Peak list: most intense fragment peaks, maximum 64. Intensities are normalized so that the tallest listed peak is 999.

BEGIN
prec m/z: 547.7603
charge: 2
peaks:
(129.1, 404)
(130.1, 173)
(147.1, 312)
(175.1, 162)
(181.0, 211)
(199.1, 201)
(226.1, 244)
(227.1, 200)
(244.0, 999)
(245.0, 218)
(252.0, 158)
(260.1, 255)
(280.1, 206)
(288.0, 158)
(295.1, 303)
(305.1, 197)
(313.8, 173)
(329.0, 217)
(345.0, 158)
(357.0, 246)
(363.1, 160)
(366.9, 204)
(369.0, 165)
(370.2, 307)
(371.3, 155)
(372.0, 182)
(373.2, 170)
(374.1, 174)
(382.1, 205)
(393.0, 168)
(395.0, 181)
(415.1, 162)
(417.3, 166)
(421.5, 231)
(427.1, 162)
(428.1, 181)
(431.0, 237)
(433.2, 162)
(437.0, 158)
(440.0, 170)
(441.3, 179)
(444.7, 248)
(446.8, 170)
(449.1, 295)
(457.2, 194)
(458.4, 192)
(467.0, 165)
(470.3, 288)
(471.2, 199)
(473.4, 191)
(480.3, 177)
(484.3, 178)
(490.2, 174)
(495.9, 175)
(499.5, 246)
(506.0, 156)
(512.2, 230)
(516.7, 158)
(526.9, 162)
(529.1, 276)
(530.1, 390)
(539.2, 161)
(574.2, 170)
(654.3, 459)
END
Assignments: {"y1-H2O": 129.1, "y1": 147.1, "b2-H2O": 226.1, "b2": 244.0, "y2": 260.1, "y4": 470.3, "y6-H3PO4": 654.3}
Assignment: ENVDS(ph)PLLK
Confidence: 0.99
Could also be: none found
Mass error: +0.4 ppm | Observed mass: 1093.506 Da | Residues the ladder does not order: E1-N2, V3-S5, P6-L7

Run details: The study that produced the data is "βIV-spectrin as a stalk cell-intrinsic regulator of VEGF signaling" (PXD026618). Source organism: Mus musculus. Instrument of acquisition: Orbitrap Fusion Lumos. Fragment tolerance: 0.5 m/z.